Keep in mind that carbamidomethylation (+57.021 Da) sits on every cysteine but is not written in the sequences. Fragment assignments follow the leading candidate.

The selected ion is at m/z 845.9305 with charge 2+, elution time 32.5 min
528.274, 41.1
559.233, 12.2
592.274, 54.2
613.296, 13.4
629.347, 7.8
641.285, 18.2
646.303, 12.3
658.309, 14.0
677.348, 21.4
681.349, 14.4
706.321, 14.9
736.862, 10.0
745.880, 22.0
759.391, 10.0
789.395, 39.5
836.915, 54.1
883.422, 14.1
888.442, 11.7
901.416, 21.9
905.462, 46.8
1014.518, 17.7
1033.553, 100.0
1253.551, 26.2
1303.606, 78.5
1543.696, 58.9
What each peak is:
mz,ion
677.348,y6
905.462,y8 +DL
1033.553,y9 +K
681.349,y12(2+) +DNV
745.880,y13(2+) +E
789.395,y14(2+) +S
559.233,b5
658.309,b6 +V
901.416,b8 +KD
1014.518,b9 +L
1303.606,b12 +SSD
888.442,y8-17
736.862,y13-18(2+)
641.285,b6-17
883.422,b8-18
836.915,precursor-18(2+)
ID: LSEDNVKDLSSDLQK (near certain)
PTMs: none; Intensity explained: 68%; Bonds covered: 9 of 14; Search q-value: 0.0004; Observed mass: 1689.846 Da

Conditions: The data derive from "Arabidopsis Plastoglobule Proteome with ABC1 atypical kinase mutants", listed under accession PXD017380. In terms of species, the sample is from Arabidopsis thaliana. The sample: strain: Col-0; time: 2.5 weeks growth; medium: soil, 16 hour photoperiod. Proteins were cut into peptides with trypsin. Which instrument? Q Exactive.